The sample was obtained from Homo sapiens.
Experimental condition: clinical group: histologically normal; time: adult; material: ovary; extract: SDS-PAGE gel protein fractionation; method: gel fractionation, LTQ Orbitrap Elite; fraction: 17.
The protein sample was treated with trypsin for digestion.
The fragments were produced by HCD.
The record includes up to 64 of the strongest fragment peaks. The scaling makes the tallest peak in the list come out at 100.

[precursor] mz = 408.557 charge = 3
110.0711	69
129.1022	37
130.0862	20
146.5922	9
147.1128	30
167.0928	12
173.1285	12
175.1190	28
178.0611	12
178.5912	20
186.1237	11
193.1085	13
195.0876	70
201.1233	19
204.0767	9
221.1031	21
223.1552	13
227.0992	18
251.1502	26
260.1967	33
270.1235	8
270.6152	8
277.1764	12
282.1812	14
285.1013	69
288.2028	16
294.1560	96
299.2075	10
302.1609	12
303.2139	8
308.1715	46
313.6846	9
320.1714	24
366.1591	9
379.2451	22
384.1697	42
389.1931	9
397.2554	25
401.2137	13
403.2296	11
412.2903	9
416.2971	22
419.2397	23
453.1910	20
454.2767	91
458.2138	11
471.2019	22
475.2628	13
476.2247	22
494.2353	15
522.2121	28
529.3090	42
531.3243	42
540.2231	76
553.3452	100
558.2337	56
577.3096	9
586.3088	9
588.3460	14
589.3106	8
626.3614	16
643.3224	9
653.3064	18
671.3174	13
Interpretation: HM(+15.99)VSSIVGHLK (prob. 0.99)
Formula: C53H90N16O15S
Calculated monoisotopic mass: 1222.6492 Da
Matched intensity: 71%
Bonds covered: 9 of 10
Residues the ladder does not order: H1-M2
Marked peaks:
- 553.35: y5
- 294.16: VGH internal
- 454.28: y4
- 540.22: b5-H2O
- 195.09: GH internal
- 110.07: imm H
- 285.10: b2
- 558.23: b5
- 308.17: GHL internal
- 384.17: b3
- 129.10: y1-H2O
- 260.20: y2
- 147.11: y1
- 251.15: HL internal
- 397.26: y3
- 320.17: b3-CH4SO
- 379.25: y3-H2O
- 471.20: b4
- 221.10: b2-CH4SO
- 453.19: b4-H2O
- 130.09: y1-NH3
- 201.12: SI internal
- 227.10: b4-H2O++
- 653.31: b6-H2O
- 494.24: b5-CH4SO
- 671.32: b6
- 223.16: HL-CO internal
- 277.18: y5++
- 167.09: GH-CO internal
- 173.13: SI-CO internal
- 366.16: b3-H2O
- 643.32: a6
- 270.62: b5-H2O++